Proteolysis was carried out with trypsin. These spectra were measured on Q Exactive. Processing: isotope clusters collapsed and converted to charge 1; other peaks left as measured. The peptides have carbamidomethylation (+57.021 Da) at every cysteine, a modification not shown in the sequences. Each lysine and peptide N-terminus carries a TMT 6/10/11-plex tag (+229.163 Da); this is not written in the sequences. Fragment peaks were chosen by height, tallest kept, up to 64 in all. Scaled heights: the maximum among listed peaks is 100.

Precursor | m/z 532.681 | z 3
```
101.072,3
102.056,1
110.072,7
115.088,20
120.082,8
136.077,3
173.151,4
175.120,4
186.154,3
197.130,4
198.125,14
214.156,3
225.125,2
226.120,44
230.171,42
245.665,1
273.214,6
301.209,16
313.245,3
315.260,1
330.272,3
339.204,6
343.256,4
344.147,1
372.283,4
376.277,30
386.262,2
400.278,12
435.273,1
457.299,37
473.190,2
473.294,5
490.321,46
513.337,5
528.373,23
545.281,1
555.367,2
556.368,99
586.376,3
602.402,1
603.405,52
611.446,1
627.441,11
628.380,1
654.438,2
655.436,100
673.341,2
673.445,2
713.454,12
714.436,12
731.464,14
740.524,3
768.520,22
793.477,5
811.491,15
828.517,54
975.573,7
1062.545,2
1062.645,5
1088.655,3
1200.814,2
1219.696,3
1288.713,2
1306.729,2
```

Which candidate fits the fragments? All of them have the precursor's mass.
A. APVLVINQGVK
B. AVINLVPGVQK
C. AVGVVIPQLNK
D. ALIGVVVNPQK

Chosen: C (AVGVVIPQLNK). Matches among the b and y ions: 2 for A, 4 for B, 12 for C and 2 for D.

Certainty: very strong
Assigned peaks: [(101.072, "immonium Q"), (198.125, "int(PQ-CO)"), (226.120, "int(PQ)"), (230.171, "tag ion"), (245.665, "y2++"), (273.214, "a1"), (301.209, "b1"), (339.204, "int(IPQ)"), (372.283, "a2"), (376.277, "y1"), (400.278, "b2"), (457.299, "b3"), (473.294, "y2-NH3"), (490.321, "y2"), (528.373, "a4"), (556.368, "b4"), (586.376, "y3-NH3"), (603.405, "y3"), (627.441, "a5"), (655.436, "b5"), (713.454, "y4-H2O"), (714.436, "y4-NH3"), (731.464, "y4"), (740.524, "a6"), (768.520, "b6"), (811.491, "y5-NH3"), (828.517, "y5")]